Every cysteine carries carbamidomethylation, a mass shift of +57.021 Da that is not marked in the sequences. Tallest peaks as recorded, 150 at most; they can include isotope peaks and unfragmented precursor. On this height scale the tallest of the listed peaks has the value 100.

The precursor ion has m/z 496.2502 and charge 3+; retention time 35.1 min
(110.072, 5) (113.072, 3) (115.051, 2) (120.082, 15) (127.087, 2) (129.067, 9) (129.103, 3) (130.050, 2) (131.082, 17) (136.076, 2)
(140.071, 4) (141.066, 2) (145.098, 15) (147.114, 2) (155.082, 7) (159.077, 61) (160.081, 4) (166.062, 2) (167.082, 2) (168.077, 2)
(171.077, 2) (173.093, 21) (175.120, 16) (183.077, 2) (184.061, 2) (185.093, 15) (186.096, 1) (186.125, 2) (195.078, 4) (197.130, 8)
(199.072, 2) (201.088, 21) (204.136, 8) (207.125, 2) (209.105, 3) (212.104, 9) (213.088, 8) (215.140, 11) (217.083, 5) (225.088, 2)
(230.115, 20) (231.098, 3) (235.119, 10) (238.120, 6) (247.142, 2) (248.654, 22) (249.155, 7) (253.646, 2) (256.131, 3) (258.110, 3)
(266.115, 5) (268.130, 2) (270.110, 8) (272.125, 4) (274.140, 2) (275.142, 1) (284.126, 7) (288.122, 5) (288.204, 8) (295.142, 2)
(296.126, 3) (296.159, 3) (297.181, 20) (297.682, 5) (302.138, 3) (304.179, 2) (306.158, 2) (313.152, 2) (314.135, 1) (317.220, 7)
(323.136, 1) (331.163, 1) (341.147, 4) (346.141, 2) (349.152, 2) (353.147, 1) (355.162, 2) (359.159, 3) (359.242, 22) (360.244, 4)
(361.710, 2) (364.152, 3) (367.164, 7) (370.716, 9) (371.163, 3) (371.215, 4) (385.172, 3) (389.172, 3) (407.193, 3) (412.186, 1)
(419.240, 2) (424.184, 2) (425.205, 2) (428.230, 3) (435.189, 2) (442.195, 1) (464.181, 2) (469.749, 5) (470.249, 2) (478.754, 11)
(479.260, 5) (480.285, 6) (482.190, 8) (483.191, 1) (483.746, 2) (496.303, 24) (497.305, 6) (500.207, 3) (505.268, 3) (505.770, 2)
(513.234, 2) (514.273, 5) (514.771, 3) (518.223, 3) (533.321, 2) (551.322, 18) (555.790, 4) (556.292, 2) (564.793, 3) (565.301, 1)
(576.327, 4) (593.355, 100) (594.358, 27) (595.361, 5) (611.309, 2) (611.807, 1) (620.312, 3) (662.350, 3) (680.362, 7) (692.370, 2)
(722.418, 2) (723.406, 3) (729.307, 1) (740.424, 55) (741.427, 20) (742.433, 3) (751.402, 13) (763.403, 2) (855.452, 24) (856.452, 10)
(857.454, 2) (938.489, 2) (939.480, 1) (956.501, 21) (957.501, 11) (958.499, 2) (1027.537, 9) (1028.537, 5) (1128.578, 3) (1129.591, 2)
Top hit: TGAQ[+0.9840]TATDFPHAIR (prob. 0.99)
Modifications: deamidation on Q4; Molecular formula: C64H99N19O22; Error: +5.1 ppm; Share of listed intensity explained: 75%; Bond coverage: 12 of 13; Source protein: Aminopeptidase O (AOPEP, Q8N6M6); Location: 232-245; Species: Homo sapiens; Precursor neutral mass: 1485.729 Da; Order not fixed by the main ion series: T1-G2
Ions assigned: 593.36 -> y5; 159.08 -> b2; 740.42 -> y6; 594.36 -> y5 isotope; 855.45 -> y7; 359.24 -> y3; 248.65 -> y4^2; 173.09 -> int. TA; 956.50 -> y8; 201.09 -> int. AQ[+0.9840]; 297.18 -> y5^2; 741.43 -> y6 isotope; 230.12 -> b3; 131.08 -> a2; 175.12 -> y1; 120.08 -> Imm-F; 145.10 -> int. TA-CO; 957.50 -> y8 isotope; 478.75 -> y8^2; 856.45 -> y7 isotope; 235.12 -> int. PH; 370.72 -> y6^2; 1027.54 -> y9; 212.10 -> b3-H2O; 129.07 -> int. GA; 213.09 -> int. Q[+0.9840]T-H2O; 270.11 -> int. ATD-H2O; 288.20 -> y2; 155.08 -> int. TA-H2O; 284.13 -> int. AQ[+0.9840]T-H2O; 249.16 -> y4^2 isotope; 479.26 -> y8^2 isotope; 217.08 -> int. TD; 1028.54 -> y9 isotope; 297.68 -> y5^2 isotope; 110.07 -> Imm-H; 595.36 -> y5 2nd isotope; 514.27 -> y9^2; 288.12 -> int. ATD; 469.75 -> y8-H2O^2; 576.33 -> y5-NH3; 360.24 -> y3 isotope; 371.22 -> y6^2 isotope; 555.79 -> y10-H2O^2; 160.08 -> b2 isotope; 341.15 -> b4-H2O; 359.16 -> b4; 302.14 -> int. AQ[+0.9840]T; 1128.58 -> y10; 209.11 -> int. HA; 564.79 -> y10^2; 742.43 -> y6 2nd isotope; 505.27 -> y9-H2O^2; 620.31 -> y11-H2O^2; 514.77 -> y9^2 isotope; 258.11 -> int. GAQ[+0.9840]; 364.15 -> int. TDF; 389.17 -> int. TATD; 428.23 -> y7^2; 256.13 -> int. TAT-H2O; 231.10 -> int. Q[+0.9840]T; 513.23 -> b6-H2O; 556.29 -> y10-H2O^2 isotope; 207.13 -> int. PH-CO; 435.19 -> int. ATDF; 306.16 -> int. PHA; 346.14 -> int. TDF-H2O; 199.07 -> int. TD-H2O; 857.45 -> y7 2nd isotope; 419.24 -> int. PHAI; 1129.59 -> y10 isotope; 141.07 -> b2-H2O; 470.25 -> y8-H2O^2 isotope; 938.49 -> y8-H2O; 274.14 -> int. TAT; 958.50 -> y8 2nd isotope; 505.77 -> y9-H2O^2 isotope; 331.16 -> a4; 939.48 -> y8-NH3; 442.20 -> b5-H2O; 729.31 -> b8-H2O

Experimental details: Species sampled: Homo sapiens. Proteins were cut into peptides with trypsin. Fragmentation method: HCD.